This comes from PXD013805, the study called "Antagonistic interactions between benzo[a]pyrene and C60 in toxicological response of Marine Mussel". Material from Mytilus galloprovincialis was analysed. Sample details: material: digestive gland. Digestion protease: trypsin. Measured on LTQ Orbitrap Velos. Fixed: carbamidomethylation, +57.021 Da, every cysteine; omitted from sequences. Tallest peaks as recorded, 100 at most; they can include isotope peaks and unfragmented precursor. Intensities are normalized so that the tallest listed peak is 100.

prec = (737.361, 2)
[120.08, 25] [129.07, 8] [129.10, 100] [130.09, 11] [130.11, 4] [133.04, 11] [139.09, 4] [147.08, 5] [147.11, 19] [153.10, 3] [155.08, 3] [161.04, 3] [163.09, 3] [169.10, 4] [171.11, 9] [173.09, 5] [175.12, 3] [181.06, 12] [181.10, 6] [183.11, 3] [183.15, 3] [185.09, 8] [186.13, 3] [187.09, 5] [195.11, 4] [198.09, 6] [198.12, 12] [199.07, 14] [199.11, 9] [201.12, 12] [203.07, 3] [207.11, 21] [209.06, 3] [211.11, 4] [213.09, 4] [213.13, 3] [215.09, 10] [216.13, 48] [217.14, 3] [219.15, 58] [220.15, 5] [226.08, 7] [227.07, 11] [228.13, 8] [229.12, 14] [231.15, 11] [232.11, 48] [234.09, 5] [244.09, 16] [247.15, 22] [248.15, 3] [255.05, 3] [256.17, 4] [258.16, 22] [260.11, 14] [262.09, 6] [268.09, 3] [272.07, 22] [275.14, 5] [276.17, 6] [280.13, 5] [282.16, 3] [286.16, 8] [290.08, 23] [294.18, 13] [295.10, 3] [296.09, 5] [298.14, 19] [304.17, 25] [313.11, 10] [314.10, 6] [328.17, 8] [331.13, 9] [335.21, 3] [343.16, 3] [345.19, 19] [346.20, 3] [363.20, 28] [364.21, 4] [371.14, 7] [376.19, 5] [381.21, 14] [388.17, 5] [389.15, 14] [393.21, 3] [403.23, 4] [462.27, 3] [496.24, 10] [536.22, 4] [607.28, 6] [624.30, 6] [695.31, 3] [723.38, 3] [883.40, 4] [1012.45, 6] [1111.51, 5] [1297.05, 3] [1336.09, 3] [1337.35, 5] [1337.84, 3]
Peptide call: SKFVECVQDSFK
Reliability: 99%
Other candidates: none close
Modified residues: only the fixed ones; Theoretical neutral mass: 1472.6970 Da; Explained intensity: 42%; Bonds covered: 10 of 11; Species: Mytilus galloprovincialis; Neutral mass: 1472.707 Da; Order not shown by the fragments: S1-K2
Ion assignments: y1 = 147.11, y2 = 294.18, y3 = 381.21, y4 = 496.24, y5 = 624.30, y6 = 723.38, y7 = 883.40, y8 = 1012.45, y9 = 1111.51, b2 = 216.13, b3 = 363.20, b4 = 462.27, y1-H2O = 129.10, y1-NH3 = 130.09, y2-H2O = 276.17, y5-NH3 = 607.28, b2-H2O = 198.12, b2-NH3 = 199.11, b3-H2O = 345.19, a3 = 335.21, int(QDS-H2O) = 313.11, int(QDS) = 331.13, int(VQD) = 343.16, int(VEC-H2O) = 371.14, int(FVE) = 376.19, int(CVQ) = 388.17, int(VEC) = 389.15, int(FVEC) = 536.22, imm. F = 120.08, imm. C(cam) = 133.04, y1-H2O M+1 = 130.11, b2 M+1 = 217.14, b3 M+1 = 364.21